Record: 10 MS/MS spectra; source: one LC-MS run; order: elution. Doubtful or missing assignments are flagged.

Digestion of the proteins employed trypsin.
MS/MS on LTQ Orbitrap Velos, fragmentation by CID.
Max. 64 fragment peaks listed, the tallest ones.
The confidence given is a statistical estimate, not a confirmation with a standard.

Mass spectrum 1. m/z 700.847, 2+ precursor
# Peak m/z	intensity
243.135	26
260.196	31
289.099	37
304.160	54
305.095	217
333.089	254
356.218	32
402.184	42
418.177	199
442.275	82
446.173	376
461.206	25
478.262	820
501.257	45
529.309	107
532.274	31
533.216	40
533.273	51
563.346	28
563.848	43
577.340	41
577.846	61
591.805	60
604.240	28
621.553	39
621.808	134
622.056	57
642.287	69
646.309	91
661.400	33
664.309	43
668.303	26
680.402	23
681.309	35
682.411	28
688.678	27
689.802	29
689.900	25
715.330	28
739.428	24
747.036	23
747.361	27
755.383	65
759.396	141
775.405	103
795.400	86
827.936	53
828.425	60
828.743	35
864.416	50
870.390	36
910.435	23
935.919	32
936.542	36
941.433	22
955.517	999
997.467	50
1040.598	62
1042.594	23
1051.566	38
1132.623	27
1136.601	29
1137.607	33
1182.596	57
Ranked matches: none found
Observed mass: 1399.679 Da

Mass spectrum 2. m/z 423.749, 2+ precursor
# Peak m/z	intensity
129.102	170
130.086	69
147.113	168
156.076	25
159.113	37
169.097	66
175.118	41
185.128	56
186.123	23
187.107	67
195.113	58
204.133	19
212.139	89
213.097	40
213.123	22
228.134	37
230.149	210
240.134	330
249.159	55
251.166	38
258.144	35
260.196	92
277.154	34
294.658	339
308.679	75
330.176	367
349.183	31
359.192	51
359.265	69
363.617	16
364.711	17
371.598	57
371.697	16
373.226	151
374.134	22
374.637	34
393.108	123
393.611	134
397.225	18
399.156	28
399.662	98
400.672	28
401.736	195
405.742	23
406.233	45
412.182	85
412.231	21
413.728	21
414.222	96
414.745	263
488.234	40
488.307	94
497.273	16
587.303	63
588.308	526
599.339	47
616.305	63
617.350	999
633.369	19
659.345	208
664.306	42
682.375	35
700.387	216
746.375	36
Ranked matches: none found
Observed mass: 845.483 Da

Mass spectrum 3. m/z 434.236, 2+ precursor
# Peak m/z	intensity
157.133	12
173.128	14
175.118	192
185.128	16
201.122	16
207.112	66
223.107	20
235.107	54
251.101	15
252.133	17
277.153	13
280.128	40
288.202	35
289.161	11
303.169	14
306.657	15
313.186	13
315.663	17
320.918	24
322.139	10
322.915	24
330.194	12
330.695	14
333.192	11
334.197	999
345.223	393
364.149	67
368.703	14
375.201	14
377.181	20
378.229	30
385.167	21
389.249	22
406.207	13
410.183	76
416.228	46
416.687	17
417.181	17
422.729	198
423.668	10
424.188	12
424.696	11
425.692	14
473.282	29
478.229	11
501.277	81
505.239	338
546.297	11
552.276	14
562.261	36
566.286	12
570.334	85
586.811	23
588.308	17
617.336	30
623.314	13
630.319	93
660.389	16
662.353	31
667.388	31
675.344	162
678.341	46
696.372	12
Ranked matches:
1. EAPPGAGIR 85%
Observed mass: 866.457 Da
Peak annotations:
175.12: y1
252.13: internal-PPG
280.13: b3-18
288.20: y2
334.20: y7^2
345.22: y3
377.18: b4-18
473.28: y5
505.24: b6-18
562.26: b7-18
570.33: y6
667.39: y7
675.34: b8-18

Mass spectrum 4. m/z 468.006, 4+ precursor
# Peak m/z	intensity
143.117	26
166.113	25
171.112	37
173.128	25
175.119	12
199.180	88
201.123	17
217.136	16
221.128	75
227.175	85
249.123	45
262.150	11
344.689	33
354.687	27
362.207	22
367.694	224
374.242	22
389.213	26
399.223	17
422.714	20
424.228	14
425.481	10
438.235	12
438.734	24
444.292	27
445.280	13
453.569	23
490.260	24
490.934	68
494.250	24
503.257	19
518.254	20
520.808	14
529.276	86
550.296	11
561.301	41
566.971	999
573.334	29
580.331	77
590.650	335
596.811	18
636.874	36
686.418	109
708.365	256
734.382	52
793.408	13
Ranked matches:
1. VAIDSLPKELDEIDRR 85%
Observed mass: 1867.995 Da
Peak annotations:
143.12: a2
166.11: y2^2
171.11: b2
173.13: internal-SL-28
175.12: y1
201.12: internal-SL
344.69: y5^2
399.22: b4
424.23: y10^3
425.48: y14^4
490.93: y12^3
529.28: y13^3
566.97: y14^3
590.65: y15^3
793.41: y13^2

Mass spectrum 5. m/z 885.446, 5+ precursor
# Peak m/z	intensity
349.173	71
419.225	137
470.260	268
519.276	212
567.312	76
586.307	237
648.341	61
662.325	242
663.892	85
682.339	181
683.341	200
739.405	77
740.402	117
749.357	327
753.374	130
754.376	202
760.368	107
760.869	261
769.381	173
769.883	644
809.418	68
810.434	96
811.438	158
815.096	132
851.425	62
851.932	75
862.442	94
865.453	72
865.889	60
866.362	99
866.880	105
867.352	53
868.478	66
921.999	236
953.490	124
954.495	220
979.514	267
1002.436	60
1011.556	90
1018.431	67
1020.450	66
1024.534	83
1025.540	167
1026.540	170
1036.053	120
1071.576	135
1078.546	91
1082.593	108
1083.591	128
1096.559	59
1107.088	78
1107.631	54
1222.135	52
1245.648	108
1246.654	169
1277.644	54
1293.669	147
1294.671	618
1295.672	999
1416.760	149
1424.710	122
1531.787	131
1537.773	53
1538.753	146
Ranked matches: no confident match
Observed mass: 4422.194 Da

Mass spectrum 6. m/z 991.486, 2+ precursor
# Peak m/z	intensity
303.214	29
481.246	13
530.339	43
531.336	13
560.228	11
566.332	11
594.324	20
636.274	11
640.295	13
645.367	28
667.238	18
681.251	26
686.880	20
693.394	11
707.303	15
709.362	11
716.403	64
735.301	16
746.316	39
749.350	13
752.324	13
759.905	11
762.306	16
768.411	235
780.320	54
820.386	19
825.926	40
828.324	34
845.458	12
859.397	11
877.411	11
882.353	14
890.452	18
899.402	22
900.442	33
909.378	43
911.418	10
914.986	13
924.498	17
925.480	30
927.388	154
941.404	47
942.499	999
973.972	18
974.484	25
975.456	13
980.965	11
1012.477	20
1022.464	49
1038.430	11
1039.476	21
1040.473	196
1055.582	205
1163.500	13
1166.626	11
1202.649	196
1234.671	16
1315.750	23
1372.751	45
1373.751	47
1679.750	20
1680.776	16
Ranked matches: no confident match
Observed mass: 1980.957 Da

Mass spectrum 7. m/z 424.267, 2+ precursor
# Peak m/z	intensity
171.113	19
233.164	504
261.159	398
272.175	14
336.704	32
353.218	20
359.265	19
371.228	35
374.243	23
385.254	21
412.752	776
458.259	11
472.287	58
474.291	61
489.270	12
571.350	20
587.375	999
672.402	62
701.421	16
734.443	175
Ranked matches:
1. IFLDVLK 90%
Observed mass: 846.519 Da
Peak annotations:
233.16: a2
261.16: b2
359.27: y3
374.24: b3
474.29: y4
489.27: b4
587.38: y5
701.42: b6
734.44: y6

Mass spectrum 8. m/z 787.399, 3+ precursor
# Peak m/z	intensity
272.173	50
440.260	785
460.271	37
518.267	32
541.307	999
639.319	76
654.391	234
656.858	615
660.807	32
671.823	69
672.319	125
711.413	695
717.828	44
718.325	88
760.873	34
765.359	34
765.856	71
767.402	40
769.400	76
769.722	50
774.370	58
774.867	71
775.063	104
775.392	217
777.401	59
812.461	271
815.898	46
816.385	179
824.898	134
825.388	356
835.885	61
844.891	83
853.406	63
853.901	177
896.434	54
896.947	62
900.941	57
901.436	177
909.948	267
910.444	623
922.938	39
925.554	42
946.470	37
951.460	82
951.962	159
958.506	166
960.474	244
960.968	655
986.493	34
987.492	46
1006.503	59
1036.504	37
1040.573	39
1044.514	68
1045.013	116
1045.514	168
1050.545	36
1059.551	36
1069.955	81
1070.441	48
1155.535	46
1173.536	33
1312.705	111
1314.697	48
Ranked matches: no peptide assigned
Observed mass: 2359.175 Da

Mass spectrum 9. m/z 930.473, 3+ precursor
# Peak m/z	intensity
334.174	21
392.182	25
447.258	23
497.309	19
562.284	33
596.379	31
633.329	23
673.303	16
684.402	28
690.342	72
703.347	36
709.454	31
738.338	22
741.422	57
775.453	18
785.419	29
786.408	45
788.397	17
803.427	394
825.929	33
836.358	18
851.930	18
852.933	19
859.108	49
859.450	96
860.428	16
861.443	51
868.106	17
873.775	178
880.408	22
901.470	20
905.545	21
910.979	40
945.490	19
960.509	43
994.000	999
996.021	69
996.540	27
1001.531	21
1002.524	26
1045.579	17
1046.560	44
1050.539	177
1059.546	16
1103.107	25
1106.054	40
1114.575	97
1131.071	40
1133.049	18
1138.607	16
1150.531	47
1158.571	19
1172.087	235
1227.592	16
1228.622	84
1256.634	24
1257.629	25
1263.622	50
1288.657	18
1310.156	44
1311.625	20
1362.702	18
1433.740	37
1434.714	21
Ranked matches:
1. AVYLDQLPGDISTLENEASVEEIKR 90%
Observed mass: 2788.397 Da
Peak annotations:
334.17: b3
392.18: internal-YLD
447.26: b4
562.28: b5
690.34: b6
785.42: b7-18
786.41: b7-17
803.43: b7
859.45: y15^2
873.78: y23^3
994.00: y18^2
1050.54: y19^2
1106.05: y20-17^2
1114.58: y20^2
1172.09: y21^2
1228.62: y22^2
1310.16: y23^2

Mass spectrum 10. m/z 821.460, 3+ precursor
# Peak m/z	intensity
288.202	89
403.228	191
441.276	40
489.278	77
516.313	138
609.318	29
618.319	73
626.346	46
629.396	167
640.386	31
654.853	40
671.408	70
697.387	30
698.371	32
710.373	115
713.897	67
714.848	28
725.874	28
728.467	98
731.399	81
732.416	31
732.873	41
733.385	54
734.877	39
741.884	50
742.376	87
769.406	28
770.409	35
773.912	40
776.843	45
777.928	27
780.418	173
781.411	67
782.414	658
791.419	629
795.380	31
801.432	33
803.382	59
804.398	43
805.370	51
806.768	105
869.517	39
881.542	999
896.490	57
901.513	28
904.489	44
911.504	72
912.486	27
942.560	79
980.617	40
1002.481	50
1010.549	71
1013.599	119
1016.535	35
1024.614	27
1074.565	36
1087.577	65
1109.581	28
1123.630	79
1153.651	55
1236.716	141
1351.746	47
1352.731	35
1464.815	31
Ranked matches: unassigned
Observed mass: 2461.358 Da